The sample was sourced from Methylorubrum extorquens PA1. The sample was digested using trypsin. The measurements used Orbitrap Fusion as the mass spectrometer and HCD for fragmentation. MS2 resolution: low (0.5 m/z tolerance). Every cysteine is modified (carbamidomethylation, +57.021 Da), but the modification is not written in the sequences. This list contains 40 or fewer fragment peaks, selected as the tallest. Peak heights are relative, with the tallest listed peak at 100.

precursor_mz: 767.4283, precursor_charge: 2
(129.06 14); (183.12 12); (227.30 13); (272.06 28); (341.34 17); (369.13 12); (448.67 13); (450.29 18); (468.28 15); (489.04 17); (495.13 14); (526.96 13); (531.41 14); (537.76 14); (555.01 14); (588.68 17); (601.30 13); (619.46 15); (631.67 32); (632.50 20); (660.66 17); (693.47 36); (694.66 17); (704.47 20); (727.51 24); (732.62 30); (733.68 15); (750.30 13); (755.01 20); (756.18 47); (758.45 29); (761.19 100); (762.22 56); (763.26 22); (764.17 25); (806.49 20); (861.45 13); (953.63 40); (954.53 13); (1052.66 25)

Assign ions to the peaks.
693.47: y7+; 806.49: y8+; 953.63: y9+; 1052.66: y10+; 526.96: y10++; 631.67: y12++; 660.66: y13++; 272.06: b3+; 369.13: b4+; 619.46: y6-NH3+; 341.34: a4+; 758.45: parent-H2O++; 694.66: y7+ iso1; 954.53: y9+ iso1

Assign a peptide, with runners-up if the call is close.
ITGPIVM(ox)IGFGSIGR - 99%

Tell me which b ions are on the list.
b3 and b4.